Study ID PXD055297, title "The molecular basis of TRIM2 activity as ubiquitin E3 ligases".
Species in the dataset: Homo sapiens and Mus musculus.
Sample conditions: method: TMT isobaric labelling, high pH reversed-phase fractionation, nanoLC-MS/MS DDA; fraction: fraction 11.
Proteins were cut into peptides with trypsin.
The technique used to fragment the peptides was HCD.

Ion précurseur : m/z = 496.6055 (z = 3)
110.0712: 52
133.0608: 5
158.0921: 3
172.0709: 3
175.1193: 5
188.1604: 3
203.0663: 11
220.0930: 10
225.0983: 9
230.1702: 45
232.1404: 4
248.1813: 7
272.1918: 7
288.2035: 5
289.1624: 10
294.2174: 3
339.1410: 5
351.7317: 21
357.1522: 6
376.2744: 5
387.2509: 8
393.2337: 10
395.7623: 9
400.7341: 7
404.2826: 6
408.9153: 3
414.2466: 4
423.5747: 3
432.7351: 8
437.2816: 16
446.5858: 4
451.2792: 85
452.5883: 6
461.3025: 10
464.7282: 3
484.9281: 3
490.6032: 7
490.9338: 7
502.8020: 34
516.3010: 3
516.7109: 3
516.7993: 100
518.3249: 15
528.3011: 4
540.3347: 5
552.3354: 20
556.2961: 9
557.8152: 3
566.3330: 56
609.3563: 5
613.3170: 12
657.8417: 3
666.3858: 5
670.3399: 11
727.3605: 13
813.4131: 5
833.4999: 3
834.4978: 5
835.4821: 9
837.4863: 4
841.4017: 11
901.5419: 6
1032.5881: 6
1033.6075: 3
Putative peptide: (tmt)-K(tmt)DAQMVHSN - 0.99
Modifications: a TMT 6/10/11-plex tag on the N-terminus and a TMT 6/10/11-plex tag on K1; Molecular formula: C57[13C]8H108N16[15N]2O19S; Monoisotopic mass: 1486.7968 Da; Explained intensity: 57%; Bonds covered: 8 of 8; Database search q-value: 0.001; Species: Mus musculus; Residues whose order the peaks leave open: none
Fragment matches: [(133.06, "y1"), (220.09, "y2"), (357.15, "y3"), (294.22, "b1²⁺"), (351.73, "b2²⁺"), (387.25, "b3²⁺"), (451.28, "b4²⁺"), (1032.59, "b5"), (516.80, "b5²⁺"), (566.33, "b6²⁺"), (203.07, "y2-NH3"), (339.14, "y3-H2O"), (557.82, "b6-NH3²⁺"), (490.60, "prec-H2O³⁺"), (490.93, "prec-NH3³⁺"), (225.10, "HS internal"), (110.07, "immonium H"), (230.17, "whole tag")]